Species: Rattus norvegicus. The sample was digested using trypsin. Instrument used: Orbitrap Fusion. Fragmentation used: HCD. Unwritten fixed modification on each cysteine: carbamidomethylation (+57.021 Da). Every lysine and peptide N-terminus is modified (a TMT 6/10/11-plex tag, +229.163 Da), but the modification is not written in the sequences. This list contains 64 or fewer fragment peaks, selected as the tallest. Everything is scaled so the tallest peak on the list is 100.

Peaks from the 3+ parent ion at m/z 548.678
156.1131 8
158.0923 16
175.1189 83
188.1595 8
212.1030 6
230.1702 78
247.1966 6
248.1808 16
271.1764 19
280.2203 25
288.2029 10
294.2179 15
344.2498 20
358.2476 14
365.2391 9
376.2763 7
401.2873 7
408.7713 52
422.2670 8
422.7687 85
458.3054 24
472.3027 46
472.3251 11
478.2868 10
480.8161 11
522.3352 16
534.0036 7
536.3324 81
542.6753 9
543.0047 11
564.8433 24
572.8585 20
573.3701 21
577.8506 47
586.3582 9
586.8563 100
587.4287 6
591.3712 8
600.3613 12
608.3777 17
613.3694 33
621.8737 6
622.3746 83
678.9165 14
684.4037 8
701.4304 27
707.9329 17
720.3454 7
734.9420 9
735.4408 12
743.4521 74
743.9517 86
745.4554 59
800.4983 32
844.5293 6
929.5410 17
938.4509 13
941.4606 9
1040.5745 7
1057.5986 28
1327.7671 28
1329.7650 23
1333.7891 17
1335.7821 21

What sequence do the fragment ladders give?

At charge 3+, a precursor m/z of 548.678 gives a neutral mass of 1643.012 Da.

y ladder (C-terminus first), start = water + proton (19.018):
y1 175.1189: +156.1011 = R
y2 288.2029: +113.0840 = L/I
y3 401.2873: +113.0844 = L/I
y4 472.3251: +71.0378 = A
y5 573.3701: +101.0450 = T
y6 701.4304: +128.0603 = Q
y7 800.4983: +99.0679 = V
y8 929.5410: +129.0427 = E
y9 1057.5986: +128.0576 = Q
Remainder from the last y ion to MH+: 586.42 = K(+229.16) with the terminal +229.16

The b ions, taken from the N-terminus, build up from a proton (1.007):
b1 587.4287: +586.4214 = K(+229.16) with the terminal +229.16
b3 844.5293: +257.1006 = a mass that would fit A + W, or C(+57.02) + P, or E + Q

The match is the peptide KQEVQTAILR. Its calculated mass is 1643.014 Da. These steps cannot tell L from I.

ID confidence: high
Labelled peaks: 175.1189 is y1, 288.2029 is y2, 401.2873 is y3, 472.3251 is y4, 573.3701 is y5, 701.4304 is y6, 800.4983 is y7, 929.5410 is y8, 1057.5986 is y9, 587.4287 is b1, 294.2179 is b1^2+, 358.2476 is b2^2+, 844.5293 is b3, 422.7687 is b3^2+, 472.3027 is b4^2+, 536.3324 is b5^2+, 586.8563 is b6^2+, 622.3746 is b7^2+, 678.9165 is b8^2+, 158.0923 is y1-NH3, 271.1764 is y2-NH3, 684.4037 is y6-NH3, 1040.5745 is y9-NH3, 577.8506 is b6-H2O^2+, 613.3694 is b7-H2O^2+, 542.6753 is parent-H2O^3+, 543.0047 is parent-NH3^3+, 230.1702 is intact tag